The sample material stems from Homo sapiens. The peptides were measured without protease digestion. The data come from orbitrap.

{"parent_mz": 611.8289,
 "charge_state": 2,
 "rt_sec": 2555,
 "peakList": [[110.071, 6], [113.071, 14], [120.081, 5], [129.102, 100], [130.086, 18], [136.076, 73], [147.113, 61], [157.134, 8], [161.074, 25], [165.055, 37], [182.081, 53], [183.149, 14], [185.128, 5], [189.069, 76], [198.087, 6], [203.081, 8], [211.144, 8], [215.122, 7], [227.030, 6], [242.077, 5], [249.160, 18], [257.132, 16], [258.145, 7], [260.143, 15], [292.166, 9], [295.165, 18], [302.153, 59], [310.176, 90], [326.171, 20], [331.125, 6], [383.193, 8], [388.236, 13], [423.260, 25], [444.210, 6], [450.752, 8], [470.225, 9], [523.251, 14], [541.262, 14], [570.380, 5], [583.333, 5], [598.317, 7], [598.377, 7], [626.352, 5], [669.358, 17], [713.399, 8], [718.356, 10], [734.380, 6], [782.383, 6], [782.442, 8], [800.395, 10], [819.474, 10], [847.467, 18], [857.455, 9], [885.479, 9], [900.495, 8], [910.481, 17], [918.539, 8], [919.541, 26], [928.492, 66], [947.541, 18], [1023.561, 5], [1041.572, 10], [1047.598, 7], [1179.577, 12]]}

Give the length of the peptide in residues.
A total of 11 residues.

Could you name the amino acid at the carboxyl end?
That is tyrosine (Y).

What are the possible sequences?
1) KMKPLDGSALY (confident)

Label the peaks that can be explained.
136.076 imm. Y | 182.081 y1 | 260.143 b2 | 295.165 y2 | 326.171 PLD internal | 331.125 DGSA internal | 383.193 PLDG internal | 388.236 b3 | 470.225 PLDGS internal | 541.262 PLDGSA internal | 570.380 a5 | 598.377 b5 | 713.399 b6 | 857.455 b8 | 900.495 a9 | 910.481 b9-H2O | 928.492 b9 | 1023.561 b10-H2O | 1041.572 b10